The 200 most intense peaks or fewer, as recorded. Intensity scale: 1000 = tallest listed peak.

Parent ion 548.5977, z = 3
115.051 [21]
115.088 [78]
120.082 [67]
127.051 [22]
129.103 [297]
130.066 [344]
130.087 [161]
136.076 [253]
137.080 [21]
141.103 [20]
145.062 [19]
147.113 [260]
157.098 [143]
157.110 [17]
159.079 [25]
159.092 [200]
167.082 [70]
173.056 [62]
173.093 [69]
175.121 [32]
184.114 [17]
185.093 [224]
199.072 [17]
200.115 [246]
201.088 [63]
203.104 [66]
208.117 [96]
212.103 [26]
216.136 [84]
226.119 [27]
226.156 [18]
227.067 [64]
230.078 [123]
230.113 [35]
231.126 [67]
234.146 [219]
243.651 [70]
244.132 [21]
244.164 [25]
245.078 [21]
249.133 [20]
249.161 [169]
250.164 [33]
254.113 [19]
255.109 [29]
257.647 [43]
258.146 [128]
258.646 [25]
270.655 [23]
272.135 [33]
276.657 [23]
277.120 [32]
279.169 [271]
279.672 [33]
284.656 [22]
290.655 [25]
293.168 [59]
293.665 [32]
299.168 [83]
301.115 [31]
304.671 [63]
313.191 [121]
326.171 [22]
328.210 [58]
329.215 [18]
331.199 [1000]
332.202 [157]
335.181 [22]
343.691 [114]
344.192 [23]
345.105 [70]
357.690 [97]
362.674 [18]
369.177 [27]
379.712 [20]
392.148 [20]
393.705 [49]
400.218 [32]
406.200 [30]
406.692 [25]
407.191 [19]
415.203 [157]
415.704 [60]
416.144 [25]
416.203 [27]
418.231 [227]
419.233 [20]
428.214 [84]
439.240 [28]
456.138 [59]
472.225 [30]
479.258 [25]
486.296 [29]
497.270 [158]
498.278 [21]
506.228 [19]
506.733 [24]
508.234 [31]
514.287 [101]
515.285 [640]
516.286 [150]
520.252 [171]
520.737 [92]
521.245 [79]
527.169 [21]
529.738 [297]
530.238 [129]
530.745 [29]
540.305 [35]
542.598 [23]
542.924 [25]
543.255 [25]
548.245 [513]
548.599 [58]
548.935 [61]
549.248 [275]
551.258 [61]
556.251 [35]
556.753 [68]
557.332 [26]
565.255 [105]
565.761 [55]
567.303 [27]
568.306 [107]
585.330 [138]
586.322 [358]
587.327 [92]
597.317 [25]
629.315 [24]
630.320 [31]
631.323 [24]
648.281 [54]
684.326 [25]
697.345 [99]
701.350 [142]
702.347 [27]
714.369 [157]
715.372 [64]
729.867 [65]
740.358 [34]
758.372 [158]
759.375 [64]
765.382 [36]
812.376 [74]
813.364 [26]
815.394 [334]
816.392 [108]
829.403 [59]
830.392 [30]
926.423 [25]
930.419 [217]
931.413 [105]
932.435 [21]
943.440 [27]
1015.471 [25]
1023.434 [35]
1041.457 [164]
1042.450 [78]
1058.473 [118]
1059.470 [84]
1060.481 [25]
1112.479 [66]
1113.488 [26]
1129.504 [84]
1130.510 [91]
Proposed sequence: [Carbamyl]-RKWAEDGGDAPSPSK
P(correct): 65%
Competing matches: RK[Carbamyl]WAEDGGDAPSPSK (20%)
Same sequence; the site is what is uncertain.
Protein's organism: Homo sapiens
Annotated peaks, taking the likeliest candidate:
115.051 → int GG
129.103 → y1-H2O
130.087 → y1-NH3
145.062 → int DG-CO
147.113 → y1
157.098 → y3-H2O²⁺
159.092 → imm(W)
167.082 → int PS-H2O
173.056 → int DG
173.093 → int AE-CO
185.093 → int PS
200.115 → b1
201.088 → int AE
216.136 → y2-H2O
227.067 → int ED-H2O
230.078 → int DGG
234.146 → y2
245.078 → int ED
249.133 → b3-NH3²⁺
257.647 → b3²⁺
258.146 → y5²⁺
258.646 → y5²⁺ M+1
284.656 → b4-NH3²⁺
293.168 → b4²⁺
293.665 → y6²⁺
301.115 → int GGDA
313.191 → y3-H2O
328.210 → b2
329.215 → b2 M+1
331.199 → y3
332.202 → y3 M+1
345.105 → int DGGD
357.690 → b5²⁺
369.177 → int PSPS
400.218 → y4-H2O
406.200 → b6-H2O²⁺
406.692 → b6-NH3²⁺
407.191 → b6-NH3²⁺ M+1
415.203 → b6²⁺
415.704 → b6²⁺ M+1
416.203 → b6²⁺ M+2
418.231 → y4
419.233 → y4 M+1
472.225 → b8²⁺
486.296 → a3
497.270 → b3-NH3
514.287 → b3
515.285 → y5
516.286 → y5 M+1
520.737 → b9-H2O²⁺
529.738 → b9²⁺
530.238 → b9²⁺ M+1
530.745 → b9²⁺ M+2
542.598 → prec-H2O³⁺
542.924 → prec-NH3³⁺
543.255 → prec-NH3³⁺ M+1
548.599 → prec³⁺
548.935 → prec³⁺ M+1
556.251 → b10-H2O²⁺
556.753 → y12-H2O²⁺
557.332 → a4
565.255 → b10²⁺
565.761 → b10²⁺ M+1
568.306 → b4-NH3
585.330 → b4
586.322 → y6
587.327 → y6 M+1
684.326 → y7-NH3
697.345 → b5-NH3
701.350 → y7
702.347 → y7 M+1
714.369 → b5
715.372 → b5 M+1
740.358 → y8-H2O
758.372 → y8
759.375 → y8 M+1
812.376 → b6-NH3
815.394 → y9
816.392 → y9 M+1
829.403 → b6
926.423 → b8-NH3
930.419 → y10
943.440 → b8
1058.473 → b9
1059.470 → b9 M+1
1060.481 → b9 M+2
1112.479 → b10-NH3
1113.488 → b10-NH3 M+1
1129.504 → b10
1130.510 → y12

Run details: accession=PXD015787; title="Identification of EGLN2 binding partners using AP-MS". The material is from Homo sapiens. Sample conditions: material: cell lysate GST pull-down; extract: GST affinity purification, tryptic peptides. Enzyme: trypsin. For these measurements the instrument was Q Exactive and fragmentation was done by HCD.